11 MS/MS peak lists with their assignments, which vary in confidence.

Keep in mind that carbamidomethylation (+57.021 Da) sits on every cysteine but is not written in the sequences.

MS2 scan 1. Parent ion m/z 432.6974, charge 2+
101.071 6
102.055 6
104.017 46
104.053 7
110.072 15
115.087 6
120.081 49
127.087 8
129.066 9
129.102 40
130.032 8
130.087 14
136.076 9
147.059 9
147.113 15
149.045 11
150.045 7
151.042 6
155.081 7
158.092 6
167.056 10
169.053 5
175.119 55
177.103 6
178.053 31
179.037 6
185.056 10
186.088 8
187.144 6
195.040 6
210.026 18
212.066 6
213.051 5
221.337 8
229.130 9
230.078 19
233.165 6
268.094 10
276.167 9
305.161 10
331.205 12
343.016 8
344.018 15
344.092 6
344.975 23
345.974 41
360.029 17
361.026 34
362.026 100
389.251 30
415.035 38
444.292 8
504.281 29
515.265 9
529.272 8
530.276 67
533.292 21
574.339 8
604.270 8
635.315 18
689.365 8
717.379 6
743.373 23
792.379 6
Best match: DNMDLTR
ID confidence: near certain, 99%
Calculated monoisotopic mass: 863.3807 Da | Cleavages seen: 5 of 6 | Order not shown by the fragments: D1-N2
Annotated peaks: imm M at 104.05, y1-NH3 at 158.09, y1 at 175.12, b2-H2O at 212.07, b2-NH3 at 213.05, b2 at 230.08, y2 at 276.17, b3-NH3 at 344.09, y3 at 389.25, y4 at 504.28, y5 at 635.32

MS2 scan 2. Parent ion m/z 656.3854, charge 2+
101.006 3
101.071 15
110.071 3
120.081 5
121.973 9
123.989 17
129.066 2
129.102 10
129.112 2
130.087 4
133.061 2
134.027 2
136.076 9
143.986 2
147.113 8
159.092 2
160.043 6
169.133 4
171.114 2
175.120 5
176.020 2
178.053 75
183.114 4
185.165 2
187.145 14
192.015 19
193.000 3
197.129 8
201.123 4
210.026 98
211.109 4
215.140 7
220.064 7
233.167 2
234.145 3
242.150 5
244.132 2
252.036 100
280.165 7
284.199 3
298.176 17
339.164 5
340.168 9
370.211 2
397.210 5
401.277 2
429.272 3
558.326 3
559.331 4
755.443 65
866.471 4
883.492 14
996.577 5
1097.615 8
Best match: LTTLQPQLLER
ID confidence: near certain, 99%
Calculated monoisotopic mass: 1310.7558 Da | Cleavages seen: 5 of 10 | Order not shown by the fragments: L1-T2, P6-E10
Annotated peaks: imm Q at 101.07, imm R at 129.11, y1 at 175.12, a2 at 187.15, b2-H2O at 197.13, b2 at 215.14, b3-H2O at 298.18, a4 at 401.28, b4 at 429.27, y6 at 755.44, y7-NH3 at 866.47, y7 at 883.49, y8 at 996.58, y9 at 1097.62

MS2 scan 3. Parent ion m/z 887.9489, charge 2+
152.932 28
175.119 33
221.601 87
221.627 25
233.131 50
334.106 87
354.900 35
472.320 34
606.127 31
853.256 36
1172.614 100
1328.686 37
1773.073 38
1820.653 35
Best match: GEM[+15.9949]LGVDDVEEILAIR
ID confidence: very likely, 90%
Calculated monoisotopic mass: 1773.8819 Da | Cleavages seen: 5 of 15 | Order not shown by the fragments: G1-M3, G5-V6, D7-I12, L13-I15
Annotated peaks: y1 at 175.12, b3 at 334.11, y4 at 472.32, y10 at 1172.61, y12 at 1328.69

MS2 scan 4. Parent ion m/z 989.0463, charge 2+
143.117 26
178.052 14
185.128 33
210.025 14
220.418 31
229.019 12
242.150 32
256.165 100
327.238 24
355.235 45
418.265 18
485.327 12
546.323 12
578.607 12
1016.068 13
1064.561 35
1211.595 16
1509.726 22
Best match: LAAVLGAGIM[+15.9949]GGGIAYQSALK
ID confidence: very likely, 90%
Calculated monoisotopic mass: 1976.0765 Da | Cleavages seen: 7 of 20 | Order not shown by the fragments: L1-A2, L5-I9, G11-Y16, S18-K21
Annotated peaks: b2 at 185.13, internal AAV at 242.15, b3 at 256.17, a4 at 327.24, b4 at 355.24, y4 at 418.27, y5 at 546.32, y11 at 1064.56, y12 at 1211.60

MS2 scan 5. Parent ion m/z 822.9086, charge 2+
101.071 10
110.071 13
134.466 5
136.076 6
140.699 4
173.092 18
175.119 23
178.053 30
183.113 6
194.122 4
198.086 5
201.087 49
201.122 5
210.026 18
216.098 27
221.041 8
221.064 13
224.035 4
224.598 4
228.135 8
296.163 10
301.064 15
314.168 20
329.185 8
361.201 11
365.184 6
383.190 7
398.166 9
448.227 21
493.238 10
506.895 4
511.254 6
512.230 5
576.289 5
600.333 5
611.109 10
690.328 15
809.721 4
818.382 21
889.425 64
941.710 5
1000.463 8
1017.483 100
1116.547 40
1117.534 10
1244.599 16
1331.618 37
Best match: EALSQVQAQNQSWR
ID confidence: near certain, 99%
Calculated monoisotopic mass: 1643.8016 Da | Cleavages seen: 12 of 13 | Order not shown by the fragments: E1-A2
Annotated peaks: imm Q at 101.07, a2 at 173.09, y1 at 175.12, internal LS-H2O at 183.11, internal SQ-H2O at 198.09, b2 at 201.09, internal LS at 201.12, internal SQ at 216.10, internal QV at 228.14, b3-H2O at 296.16, b3 at 314.17, y2 at 361.20, b4-H2O at 383.19, y3 at 448.23, b5-H2O at 511.25, b5-NH3 at 512.23, y4 at 576.29, y5 at 690.33, y6 at 818.38, y7 at 889.43, y8-NH3 at 1000.46, y8 at 1017.48, y9 at 1116.55, y10 at 1244.60

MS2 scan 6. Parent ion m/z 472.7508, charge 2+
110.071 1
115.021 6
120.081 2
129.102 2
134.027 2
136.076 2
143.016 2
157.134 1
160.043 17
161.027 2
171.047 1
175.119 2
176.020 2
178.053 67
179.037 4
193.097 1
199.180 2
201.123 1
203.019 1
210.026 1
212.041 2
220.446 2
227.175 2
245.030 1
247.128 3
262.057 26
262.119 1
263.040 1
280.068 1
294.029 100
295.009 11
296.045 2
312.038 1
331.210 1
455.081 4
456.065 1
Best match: LAQAWAER
ID confidence: toss-up, 60%
Annotated peaks: a2 at 157.13, y1 at 175.12

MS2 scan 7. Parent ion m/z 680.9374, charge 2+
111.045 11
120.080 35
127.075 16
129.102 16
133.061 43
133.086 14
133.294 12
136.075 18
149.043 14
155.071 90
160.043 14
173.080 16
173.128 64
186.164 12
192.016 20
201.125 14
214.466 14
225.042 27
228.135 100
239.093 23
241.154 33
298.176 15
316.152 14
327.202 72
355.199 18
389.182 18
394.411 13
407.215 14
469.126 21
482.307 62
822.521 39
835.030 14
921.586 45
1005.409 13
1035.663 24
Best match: LNVIVLNLPPLR
ID confidence: very likely, 90%
Calculated monoisotopic mass: 1359.8602 Da | Cleavages seen: 5 of 11 | Order not shown by the fragments: L1-N2, L6-L8, P9-R12
Annotated peaks: b2 at 228.14, b3 at 327.20, y4 at 482.31, y7 at 822.52, y8 at 921.59

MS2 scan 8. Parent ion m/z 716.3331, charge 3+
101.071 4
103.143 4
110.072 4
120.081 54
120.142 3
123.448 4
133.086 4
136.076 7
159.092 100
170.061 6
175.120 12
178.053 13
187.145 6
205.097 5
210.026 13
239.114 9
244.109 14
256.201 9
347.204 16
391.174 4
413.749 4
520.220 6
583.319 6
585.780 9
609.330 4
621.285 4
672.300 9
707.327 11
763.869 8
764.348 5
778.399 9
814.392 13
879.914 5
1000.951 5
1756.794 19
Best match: FGWETLAGDEFERFDATR
ID confidence: very likely, 90%
Calculated monoisotopic mass: 2145.9756 Da | Cleavages seen: 8 of 17 | Order not shown by the fragments: F1-G2, A7-D9, E10-D15, A16-T17
Annotated peaks: imm F at 120.08, imm W at 159.09, y1 at 175.12, b2 at 205.10, internal GW at 244.11, y3 at 347.20, b3 at 391.17, b4 at 520.22, y9(2+) at 585.78, y12(2+) at 707.33, y13(2+) at 763.87, y14(2+) at 814.39, y15 at 1756.79

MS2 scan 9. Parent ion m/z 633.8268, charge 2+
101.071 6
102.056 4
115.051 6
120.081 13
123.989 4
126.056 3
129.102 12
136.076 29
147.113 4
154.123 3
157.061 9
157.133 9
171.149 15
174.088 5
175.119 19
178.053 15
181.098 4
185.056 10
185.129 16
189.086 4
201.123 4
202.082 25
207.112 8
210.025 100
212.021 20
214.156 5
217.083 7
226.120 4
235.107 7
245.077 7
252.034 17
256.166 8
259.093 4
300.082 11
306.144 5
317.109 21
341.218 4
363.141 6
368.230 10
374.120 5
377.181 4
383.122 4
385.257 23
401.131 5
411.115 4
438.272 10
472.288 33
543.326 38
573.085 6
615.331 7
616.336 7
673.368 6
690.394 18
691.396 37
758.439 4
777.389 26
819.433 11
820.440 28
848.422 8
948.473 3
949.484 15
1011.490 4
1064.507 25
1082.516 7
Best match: IAAYAPYENVR
ID confidence: near certain, 98%
Calculated monoisotopic mass: 1265.6404 Da | Cleavages seen: 5 of 10 | Order not shown by the fragments: I1-A2, P6-V10
Annotated peaks: imm E at 102.06, imm Y at 136.08, a2 at 157.13, y1 at 175.12, b2 at 185.13, b3 at 256.17, y6 at 777.39, y7 at 848.42, y8 at 1011.49, y9-H2O at 1064.51, y9 at 1082.52

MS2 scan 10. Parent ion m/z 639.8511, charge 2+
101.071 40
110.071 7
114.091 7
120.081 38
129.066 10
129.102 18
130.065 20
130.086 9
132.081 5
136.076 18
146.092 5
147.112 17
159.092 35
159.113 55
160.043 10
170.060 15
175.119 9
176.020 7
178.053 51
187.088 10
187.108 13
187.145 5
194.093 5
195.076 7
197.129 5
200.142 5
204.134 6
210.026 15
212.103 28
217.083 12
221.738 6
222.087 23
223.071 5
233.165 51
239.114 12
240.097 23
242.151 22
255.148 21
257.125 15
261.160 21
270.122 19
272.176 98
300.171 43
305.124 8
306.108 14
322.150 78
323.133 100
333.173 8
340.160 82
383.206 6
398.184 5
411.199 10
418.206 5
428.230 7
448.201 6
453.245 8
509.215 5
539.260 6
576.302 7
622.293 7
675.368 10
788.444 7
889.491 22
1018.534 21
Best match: LFETLVKDGEK
ID confidence: near certain, 99%
Calculated monoisotopic mass: 1277.6867 Da | Cleavages seen: 8 of 10 | Order not shown by the fragments: L1-F2, G9-E10
Annotated peaks: imm F at 120.08, y1-H2O at 129.10, y1-NH3 at 130.09, y1 at 147.11, a2 at 233.17, b2 at 261.16, y3 at 333.17, y4 at 448.20, y5 at 576.30, y6 at 675.37, y7 at 788.44, y8 at 889.49, y9 at 1018.53

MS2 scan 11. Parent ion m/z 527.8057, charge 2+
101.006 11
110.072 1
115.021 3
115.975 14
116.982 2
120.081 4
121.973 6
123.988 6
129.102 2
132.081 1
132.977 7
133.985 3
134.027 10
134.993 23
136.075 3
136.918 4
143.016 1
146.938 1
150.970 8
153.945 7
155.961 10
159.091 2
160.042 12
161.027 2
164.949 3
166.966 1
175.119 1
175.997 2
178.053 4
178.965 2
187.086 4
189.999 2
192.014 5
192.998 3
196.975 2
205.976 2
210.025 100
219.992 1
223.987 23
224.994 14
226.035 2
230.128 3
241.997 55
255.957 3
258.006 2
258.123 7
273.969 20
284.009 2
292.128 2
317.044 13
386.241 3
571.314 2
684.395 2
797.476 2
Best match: AWILANPAAK
ID confidence: very likely, 90%
Calculated monoisotopic mass: 1053.5971 Da | Cleavages seen: 4 of 9 | Order not shown by the fragments: A1-W2, A5-N6, P7-K10
Annotated peaks: y1-H2O at 129.10, imm W at 159.09, a2 at 230.13, b2 at 258.12, y4 at 386.24, y6 at 571.31, y7 at 684.40, y8 at 797.48

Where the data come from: Digestion of the proteins employed trypsin. Which instrument? Orbitrap Fusion. Fragment m/z values are singly charged equivalents where a charge could be assigned, and as recorded otherwise.